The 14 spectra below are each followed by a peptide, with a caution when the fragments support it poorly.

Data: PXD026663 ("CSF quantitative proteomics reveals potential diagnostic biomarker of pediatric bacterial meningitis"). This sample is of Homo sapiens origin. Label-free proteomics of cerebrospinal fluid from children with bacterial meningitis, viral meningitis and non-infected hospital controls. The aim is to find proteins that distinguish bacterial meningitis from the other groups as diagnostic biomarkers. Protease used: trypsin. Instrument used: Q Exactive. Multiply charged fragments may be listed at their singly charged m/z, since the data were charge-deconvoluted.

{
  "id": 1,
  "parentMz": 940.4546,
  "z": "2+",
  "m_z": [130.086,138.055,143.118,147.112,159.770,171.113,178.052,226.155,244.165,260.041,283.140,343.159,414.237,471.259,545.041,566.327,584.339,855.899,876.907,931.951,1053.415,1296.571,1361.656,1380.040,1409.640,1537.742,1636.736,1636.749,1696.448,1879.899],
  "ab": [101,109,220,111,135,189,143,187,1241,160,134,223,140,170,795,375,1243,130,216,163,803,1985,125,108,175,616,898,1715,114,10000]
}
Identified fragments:
m/z 147.112: y1 +K
m/z 244.165: y2 +P
m/z 1296.571: y11
m/z 1409.640: y12 +L
m/z 1537.742: y13 +K
m/z 171.113: b2 +AV
m/z 343.159: b4 +GD
m/z 471.259: b5 +K
m/z 584.339: b6 +L
m/z 1636.749: b15
m/z 130.086: y1-NH3
m/z 226.155: y2-H2O
m/z 566.327: b6-H2O
m/z 143.118: a2
m/z 931.951: p-NH3++
m/z 1879.899: p
m/z 414.237: int(GDKL)
Rank 1: AVGDKLPEC[Carbamidomethyl]EAVC[Carbamidomethyl]GKPK with a sodium ion in place of a proton (+21.982 Da) (unlocalised)
Match confidence: weak

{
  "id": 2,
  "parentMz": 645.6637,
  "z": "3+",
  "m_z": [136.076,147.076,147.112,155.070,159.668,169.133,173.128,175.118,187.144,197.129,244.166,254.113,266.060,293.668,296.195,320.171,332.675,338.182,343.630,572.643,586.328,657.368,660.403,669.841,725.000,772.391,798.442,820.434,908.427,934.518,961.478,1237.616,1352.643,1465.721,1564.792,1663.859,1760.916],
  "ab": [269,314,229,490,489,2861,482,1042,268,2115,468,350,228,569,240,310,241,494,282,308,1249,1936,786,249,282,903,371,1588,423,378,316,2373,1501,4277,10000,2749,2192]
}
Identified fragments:
m/z 175.118: y1 +R
m/z 586.328: y5
m/z 293.668: y5++
m/z 657.368: y6 +A
m/z 1237.616: y12
m/z 1352.643: y13 +D
m/z 1465.721: y14 +I
m/z 1564.792: y15 +V
m/z 1663.859: y16 +V
m/z 1760.916: y17 +P
m/z 961.478: y9-NH3
m/z 254.113: b3-H2O
m/z 147.076: a2
m/z 169.133: int(PV-CO)
m/z 197.129: int(PV)
m/z 296.195: int(PVV)
Rank 1: SSPVVIDASTAIDAPSNLR plus a sodium ion in place of a proton (+21.982 Da), site not determined
Match confidence: strong

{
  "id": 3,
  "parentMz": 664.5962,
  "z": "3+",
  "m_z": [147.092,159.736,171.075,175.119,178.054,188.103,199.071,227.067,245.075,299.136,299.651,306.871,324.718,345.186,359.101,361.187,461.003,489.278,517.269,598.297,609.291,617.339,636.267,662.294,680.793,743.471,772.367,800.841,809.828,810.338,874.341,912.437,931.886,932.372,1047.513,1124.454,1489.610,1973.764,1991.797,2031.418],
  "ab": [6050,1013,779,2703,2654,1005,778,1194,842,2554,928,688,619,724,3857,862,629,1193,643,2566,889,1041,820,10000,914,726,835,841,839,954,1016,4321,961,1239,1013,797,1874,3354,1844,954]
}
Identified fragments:
m/z 175.119: y1 +R
m/z 361.187: y3 +GE
m/z 489.278: y4 +K
m/z 617.339: y5 +Q
m/z 680.793: y11++
m/z 1489.610: y12 +E
m/z 809.828: y13++ +E
m/z 874.341: y14++ +E
m/z 931.886: y15++ +D
m/z 245.075: b2 +ED
m/z 800.841: y13-H2O++
m/z 227.067: b2-H2O
Rank 1: EDEEEEEGENYQKGER + a sodium ion in place of a proton (+21.982 Da) (site open)
Match confidence: strong

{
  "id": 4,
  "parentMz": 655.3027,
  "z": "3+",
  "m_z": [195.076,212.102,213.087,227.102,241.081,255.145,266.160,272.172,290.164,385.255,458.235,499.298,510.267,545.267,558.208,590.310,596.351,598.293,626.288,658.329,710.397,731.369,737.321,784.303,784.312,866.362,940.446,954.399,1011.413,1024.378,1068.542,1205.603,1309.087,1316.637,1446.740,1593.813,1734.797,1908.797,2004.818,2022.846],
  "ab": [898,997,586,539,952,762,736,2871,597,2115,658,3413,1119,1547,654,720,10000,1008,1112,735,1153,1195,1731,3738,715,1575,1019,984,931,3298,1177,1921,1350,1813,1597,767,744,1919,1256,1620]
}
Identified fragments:
m/z 954.399: y11
Rank 1: HGQPKMSRSASESASSSGTA picked at isotope +1
Match confidence: very weak
Other possibilities: VSDRC[Carbamidomethyl]DYVFVN[Deamidated]GKEM[Oxidation]K (very weak)

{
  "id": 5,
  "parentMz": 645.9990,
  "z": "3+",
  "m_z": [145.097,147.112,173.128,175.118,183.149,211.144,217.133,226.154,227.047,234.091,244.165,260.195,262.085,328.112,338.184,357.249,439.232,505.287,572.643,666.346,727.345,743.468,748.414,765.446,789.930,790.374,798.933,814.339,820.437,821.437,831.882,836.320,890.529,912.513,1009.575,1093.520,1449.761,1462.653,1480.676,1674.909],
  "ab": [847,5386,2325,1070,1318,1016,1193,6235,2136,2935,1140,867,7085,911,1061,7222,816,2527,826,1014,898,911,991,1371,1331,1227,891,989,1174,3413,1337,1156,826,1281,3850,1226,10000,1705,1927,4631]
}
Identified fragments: nothing assigned
Rank 1: no peptide assigned

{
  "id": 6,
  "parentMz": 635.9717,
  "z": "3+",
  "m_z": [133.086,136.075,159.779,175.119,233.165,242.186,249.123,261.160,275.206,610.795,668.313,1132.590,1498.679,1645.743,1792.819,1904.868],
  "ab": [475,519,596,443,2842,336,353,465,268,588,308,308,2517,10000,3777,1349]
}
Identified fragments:
m/z 175.119: y1 +R
m/z 610.795: y11++
m/z 668.313: y12++ +D
m/z 1498.679: y13 +Y
m/z 1645.743: y14 +F
m/z 1792.819: y15 +F
m/z 261.160: b2 +IF
m/z 233.165: a2
m/z 136.075: immonium Y
Rank 1: IFFYDSENPPASEVLR + a sodium ion in place of a proton (+21.982 Da) (site open)
Match confidence: weak

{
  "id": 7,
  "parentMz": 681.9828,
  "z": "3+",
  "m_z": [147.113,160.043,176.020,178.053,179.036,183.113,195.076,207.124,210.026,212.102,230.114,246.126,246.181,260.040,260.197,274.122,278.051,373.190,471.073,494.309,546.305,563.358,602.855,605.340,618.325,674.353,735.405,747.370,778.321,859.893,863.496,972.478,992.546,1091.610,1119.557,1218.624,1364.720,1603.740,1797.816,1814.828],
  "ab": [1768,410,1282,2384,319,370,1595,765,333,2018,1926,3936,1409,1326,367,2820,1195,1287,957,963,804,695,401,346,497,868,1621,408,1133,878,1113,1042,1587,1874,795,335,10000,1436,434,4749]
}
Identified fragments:
m/z 147.113: y1 +K
m/z 260.197: y2 +L
m/z 494.309: y4 +PH
m/z 605.340: y5 +Q[Ammonia-loss]
m/z 1603.740: y13
m/z 1814.828: y15 +PN
m/z 230.114: b2 +TQ
m/z 1797.816: y15-NH3
m/z 212.102: b2-H2O
Rank 1: TQPNLDNC[Carbamidomethyl]PFHDQ[Ammonia-loss]PHLK
Match confidence: very weak
Other possibilities: TQPNLDN[Ammonia-loss]C[Carbamidomethyl]PFHDQPHLK (very weak); TQPN[Ammonia-loss]LDNC[Carbamidomethyl]PFHDQPHLK (very weak)

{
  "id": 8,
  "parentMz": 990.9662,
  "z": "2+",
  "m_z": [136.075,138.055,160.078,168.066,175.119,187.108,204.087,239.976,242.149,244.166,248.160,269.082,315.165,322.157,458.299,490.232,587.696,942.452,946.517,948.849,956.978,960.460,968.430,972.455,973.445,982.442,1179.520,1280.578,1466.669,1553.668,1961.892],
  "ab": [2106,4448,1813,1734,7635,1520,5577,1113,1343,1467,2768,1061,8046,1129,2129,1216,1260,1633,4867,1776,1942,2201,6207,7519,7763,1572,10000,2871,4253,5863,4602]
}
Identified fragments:
m/z 248.160: y2 +TK
m/z 458.299: y4 +PI
m/z 1179.520: y11
m/z 1280.578: y12 +T
m/z 1466.669: y13 +W
m/z 1553.668: y14 +S
m/z 187.108: b2 +SV
m/z 315.165: b3 +Q
m/z 982.442: p-NH3++
Rank 1: SVQLSWTPGDDNNSPITK with a sodium ion in place of a proton (+21.982 Da); the site is not settled
Match confidence: weak

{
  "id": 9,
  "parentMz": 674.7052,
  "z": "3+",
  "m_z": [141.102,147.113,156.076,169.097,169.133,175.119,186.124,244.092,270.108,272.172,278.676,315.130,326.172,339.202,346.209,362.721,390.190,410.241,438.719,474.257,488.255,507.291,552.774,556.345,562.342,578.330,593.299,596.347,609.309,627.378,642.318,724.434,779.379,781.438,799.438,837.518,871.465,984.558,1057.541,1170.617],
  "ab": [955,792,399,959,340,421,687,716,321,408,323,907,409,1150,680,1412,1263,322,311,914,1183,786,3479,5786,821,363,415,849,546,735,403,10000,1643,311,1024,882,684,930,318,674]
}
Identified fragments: nothing assigned
Rank 1: no peptide assigned

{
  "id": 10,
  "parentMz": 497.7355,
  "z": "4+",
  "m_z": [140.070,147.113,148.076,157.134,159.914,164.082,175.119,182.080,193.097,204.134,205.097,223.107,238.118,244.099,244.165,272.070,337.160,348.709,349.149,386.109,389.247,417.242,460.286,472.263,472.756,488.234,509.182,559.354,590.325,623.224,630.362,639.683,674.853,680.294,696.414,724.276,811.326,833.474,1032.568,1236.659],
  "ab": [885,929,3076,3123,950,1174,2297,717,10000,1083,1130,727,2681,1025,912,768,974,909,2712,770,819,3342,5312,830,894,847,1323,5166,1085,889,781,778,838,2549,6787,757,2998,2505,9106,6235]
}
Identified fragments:
m/z 175.119: y1 +R
m/z 389.247: y3 +TI
m/z 460.286: y4 +A
m/z 559.354: y5 +V
m/z 696.414: y6 +H
m/z 348.709: y6++
m/z 833.474: y7 +H
m/z 417.242: y7++
m/z 1032.568: y9 +AQ
m/z 590.325: y10++ +F
m/z 1236.659: y11 +G
m/z 349.149: b2 +[Carbamidomethyl]-YQ
m/z 509.182: b3 +C[Carbamidomethyl]
m/z 623.224: b4 +N
m/z 472.263: y8-H2O++
m/z 472.756: y8-NH3++
m/z 193.097: a1
m/z 205.097: int(GF)
m/z 337.160: int(AQH)
Rank 1: [Carbamidomethyl]-YQC[Carbamidomethyl]NEGFAQHHVATIR
Match confidence: moderate

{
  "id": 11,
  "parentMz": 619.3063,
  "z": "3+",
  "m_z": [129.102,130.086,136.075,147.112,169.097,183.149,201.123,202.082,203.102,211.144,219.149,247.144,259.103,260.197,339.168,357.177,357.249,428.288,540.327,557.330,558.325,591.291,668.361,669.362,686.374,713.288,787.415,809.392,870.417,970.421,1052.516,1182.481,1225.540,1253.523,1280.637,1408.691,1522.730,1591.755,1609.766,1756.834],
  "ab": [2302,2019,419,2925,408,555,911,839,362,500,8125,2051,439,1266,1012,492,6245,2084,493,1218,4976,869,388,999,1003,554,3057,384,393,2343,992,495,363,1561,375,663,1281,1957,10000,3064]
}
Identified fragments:
m/z 147.112: y1 +K
m/z 260.197: y2 +L
m/z 357.249: y3 +P
m/z 428.288: y4 +A
m/z 557.330: y5 +E
m/z 686.374: y6 +E
m/z 787.415: y7 +T
m/z 1280.637: y12
m/z 1408.691: y14 +GA
m/z 1522.730: y15 +N
m/z 1609.766: y16 +S
m/z 1756.834: y17 +F
m/z 247.144: b2 +VF
m/z 713.288: b7
m/z 970.421: b10 +LSG
m/z 129.102: y1-H2O
m/z 130.086: y1-NH3
m/z 668.361: y6-H2O
m/z 1591.755: y16-H2O
m/z 870.417: y17-NH3++
m/z 219.149: a2
m/z 169.097: int(AP)
m/z 183.149: int(PL-CO)
m/z 201.123: int(LS)
m/z 202.082: int(SN)
m/z 211.144: int(PL)
m/z 259.103: int(SNG)
Rank 1: VFSNGADLSGVTEEAPLK, carrying a sodium ion in place of a proton (+21.982 Da) at an undetermined site
Match confidence: strong

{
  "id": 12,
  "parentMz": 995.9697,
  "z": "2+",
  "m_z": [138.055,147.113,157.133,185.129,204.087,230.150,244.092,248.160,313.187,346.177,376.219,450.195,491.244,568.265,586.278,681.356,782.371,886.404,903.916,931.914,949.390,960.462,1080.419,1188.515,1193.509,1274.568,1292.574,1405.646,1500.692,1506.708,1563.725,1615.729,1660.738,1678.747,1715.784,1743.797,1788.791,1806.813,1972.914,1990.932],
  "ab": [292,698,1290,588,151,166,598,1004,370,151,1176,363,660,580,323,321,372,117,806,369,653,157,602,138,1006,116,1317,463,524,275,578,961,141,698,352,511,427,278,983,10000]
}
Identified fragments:
m/z 147.113: y1 +K
m/z 248.160: y2 +T
m/z 376.219: y4 +GA
m/z 491.244: y5 +D
m/z 949.390: y9
m/z 1080.419: y10 +M
m/z 1193.509: y11 +L
m/z 1292.574: y12 +V
m/z 1405.646: y13 +I
m/z 1506.708: y14 +T
m/z 1563.725: y15 +G
m/z 782.371: y15++
m/z 1678.747: y16 +D
m/z 1806.813: y17 +Q
m/z 903.916: y17++
m/z 960.462: y18++ +I
m/z 185.129: b2 +AI
m/z 313.187: b3 +Q
m/z 586.278: b6 +DGT
m/z 1500.692: b14
m/z 1615.729: b15 +D
m/z 1743.797: b17 +GA
m/z 230.150: y2-H2O
m/z 1274.568: y12-H2O
m/z 1660.738: y16-H2O
m/z 1788.791: y17-H2O
m/z 568.265: b6-H2O
m/z 681.356: b7-H2O
m/z 157.133: a2
m/z 1715.784: a17
m/z 1990.932: p
m/z 244.092: int(QD)
Rank 1: AIQDGTIVLMGTYDDGATK and a sodium ion in place of a proton (+21.982 Da), position not fixed by the fragments
Match confidence: strong

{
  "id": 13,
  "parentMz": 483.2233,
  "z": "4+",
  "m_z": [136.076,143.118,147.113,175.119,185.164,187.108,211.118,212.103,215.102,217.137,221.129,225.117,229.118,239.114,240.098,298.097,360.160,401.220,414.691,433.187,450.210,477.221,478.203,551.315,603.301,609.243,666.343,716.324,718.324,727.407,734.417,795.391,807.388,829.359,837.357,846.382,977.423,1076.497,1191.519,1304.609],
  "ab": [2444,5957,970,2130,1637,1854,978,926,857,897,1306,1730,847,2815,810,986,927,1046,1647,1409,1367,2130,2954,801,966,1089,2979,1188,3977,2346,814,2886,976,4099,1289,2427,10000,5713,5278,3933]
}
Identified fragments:
m/z 175.119: y1 +R
m/z 603.301: y4 +H[Carbamidomethyl]FS
m/z 718.324: y5 +D
m/z 846.382: y6 +Q
m/z 977.423: y7 +M
m/z 1076.497: y8 +V
m/z 1191.519: y9 +D
m/z 1304.609: y10 +L
m/z 829.359: y6-NH3
m/z 414.691: y6-H2O++
m/z 239.114: b2-H2O
m/z 240.098: b2-NH3
m/z 478.203: b4-NH3
m/z 609.243: b5-NH3
m/z 837.357: b7-NH3
m/z 187.108: int(DV-CO)
m/z 215.102: int(DV)
m/z 229.118: int(LD)
m/z 360.160: int(MLD)
Rank 1: QQTHMLDVMQDH[Carbamidomethyl]FSR
Match confidence: moderate

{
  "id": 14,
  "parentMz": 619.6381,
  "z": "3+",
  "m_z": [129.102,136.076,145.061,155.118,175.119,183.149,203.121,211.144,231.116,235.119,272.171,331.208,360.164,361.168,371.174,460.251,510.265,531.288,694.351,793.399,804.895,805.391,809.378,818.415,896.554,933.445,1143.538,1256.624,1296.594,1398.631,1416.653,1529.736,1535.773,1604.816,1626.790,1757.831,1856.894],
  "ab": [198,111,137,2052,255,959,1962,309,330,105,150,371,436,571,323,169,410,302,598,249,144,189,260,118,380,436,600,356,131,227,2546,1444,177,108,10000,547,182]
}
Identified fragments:
m/z 175.119: y1 +R
m/z 331.208: y3 +VG
m/z 460.251: y4 +E
m/z 531.288: y5 +A
m/z 694.351: y6 +Y
m/z 1143.538: y10
m/z 1256.624: y11 +L
m/z 1416.653: y12 +C[Carbamidomethyl]
m/z 1529.736: y13 +I
m/z 1626.790: y14 +P
m/z 1757.831: y15 +M
m/z 231.116: b2 +VM
m/z 1398.631: y12-H2O
m/z 804.895: y14-H2O++
m/z 805.391: y14-NH3++
m/z 203.121: a2
m/z 1856.894: p
m/z 183.149: int(PI-CO)
m/z 211.144: int(PI)
m/z 371.174: int(PIC[Carbamidomethyl])
m/z 136.076: immonium Y
Rank 1: VMPIC[Carbamidomethyl]LPSKDYAEVGR, carrying a sodium ion in place of a proton (+21.982 Da) at an undetermined site
Match confidence: strong